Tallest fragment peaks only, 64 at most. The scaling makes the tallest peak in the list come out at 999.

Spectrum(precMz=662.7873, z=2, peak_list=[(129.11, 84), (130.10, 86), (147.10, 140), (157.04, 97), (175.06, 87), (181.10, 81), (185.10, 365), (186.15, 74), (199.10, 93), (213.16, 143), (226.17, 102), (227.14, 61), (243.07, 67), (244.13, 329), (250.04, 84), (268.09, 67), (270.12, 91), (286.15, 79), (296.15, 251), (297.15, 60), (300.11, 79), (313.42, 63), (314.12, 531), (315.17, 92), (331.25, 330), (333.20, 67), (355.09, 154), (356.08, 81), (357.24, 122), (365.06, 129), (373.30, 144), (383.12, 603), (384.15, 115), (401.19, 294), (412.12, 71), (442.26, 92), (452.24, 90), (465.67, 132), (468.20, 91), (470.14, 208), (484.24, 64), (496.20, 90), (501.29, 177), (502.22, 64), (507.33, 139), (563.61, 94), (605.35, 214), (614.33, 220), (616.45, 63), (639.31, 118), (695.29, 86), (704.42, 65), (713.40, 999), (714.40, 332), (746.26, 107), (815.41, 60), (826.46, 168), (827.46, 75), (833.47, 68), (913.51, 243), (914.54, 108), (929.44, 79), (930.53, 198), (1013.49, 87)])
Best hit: S(ph)DESLPDGLSPK
P(correct): 0.99
Protein match: RING finger protein 214 (Rnf214, Q8BFU3) | Location: 27-38 | Protein's organism: Mus musculus | Residues whose order the peaks leave open: S1-E3, G8-L9
Matched peaks:
129.11,y1-H2O
130.10,y1-NH3
147.10,y1
185.10,b2-H3PO4
226.17,y2-H2O
244.13,y2
314.12,b3-H3PO4
331.25,y3
357.24,y7²⁺
401.19,b4-H3PO4
412.12,b3
484.24,y5-NH3
501.29,y5
502.22,y5 M+1
616.45,y6
713.40,y7
714.40,y7 M+1
826.46,y8
827.46,y8 M+1
913.51,y9
914.54,y9 M+1

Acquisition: Species of origin: Mus musculus. The mass spectrometer was Orbitrap Fusion Lumos. MS2 resolution: low (0.5 m/z tolerance).